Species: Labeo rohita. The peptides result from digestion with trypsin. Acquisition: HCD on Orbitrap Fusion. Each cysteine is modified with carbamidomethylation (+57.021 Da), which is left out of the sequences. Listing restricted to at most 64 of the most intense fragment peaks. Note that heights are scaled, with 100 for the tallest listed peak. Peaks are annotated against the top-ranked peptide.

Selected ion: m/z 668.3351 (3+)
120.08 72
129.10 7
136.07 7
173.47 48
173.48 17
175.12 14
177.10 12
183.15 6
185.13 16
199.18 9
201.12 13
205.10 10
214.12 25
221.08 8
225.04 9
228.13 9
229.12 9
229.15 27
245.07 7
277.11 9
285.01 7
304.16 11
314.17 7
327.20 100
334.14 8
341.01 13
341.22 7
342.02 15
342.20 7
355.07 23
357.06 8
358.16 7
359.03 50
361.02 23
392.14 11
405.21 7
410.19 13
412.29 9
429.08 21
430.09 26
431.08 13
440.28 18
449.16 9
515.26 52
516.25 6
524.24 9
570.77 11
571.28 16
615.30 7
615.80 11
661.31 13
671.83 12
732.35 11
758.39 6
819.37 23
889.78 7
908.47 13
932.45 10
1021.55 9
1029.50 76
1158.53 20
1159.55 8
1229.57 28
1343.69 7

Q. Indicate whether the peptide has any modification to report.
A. None to report.

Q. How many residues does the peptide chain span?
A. Residues: 18.

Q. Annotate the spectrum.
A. y1 +R = 175.12; y4 +SFD = 524.24; y6 +AH = 732.35; y7 +S = 819.37; y7^2+ = 410.19; y8 +I = 932.45; y9 +P = 1029.50; y9^2+ = 515.26; y10 +E = 1158.53; y11 +A = 1229.57; y11^2+ = 615.30; y12^2+ +I = 671.83; b3 +VGF = 304.16; b6 +EDI = 661.31; y6-17^2+ = 358.16; y10-18^2+ = 570.77; a2 = 129.10; int. IAE = 314.17; int. GFE = 334.14; int. DII = 342.20; int. FED = 392.14; int. GFED = 449.16; immonium F = 120.08; y11^2+ M+1 = 615.80

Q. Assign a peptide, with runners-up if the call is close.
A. VGFEDIIAEPISAHSFDR
Estimated confidence: 0.99

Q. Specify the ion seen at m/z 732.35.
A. m/z 732.35 is y6: the last 6 residues (AHSFDR), charge 1+.

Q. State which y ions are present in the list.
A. y1, y4, y6, y7, y8, y9, y10, y11 and y12.

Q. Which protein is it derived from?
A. Caveolin (ROHU_007433, A0A498NYV6), residues 51 to 68.

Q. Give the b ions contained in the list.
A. b3 and b6.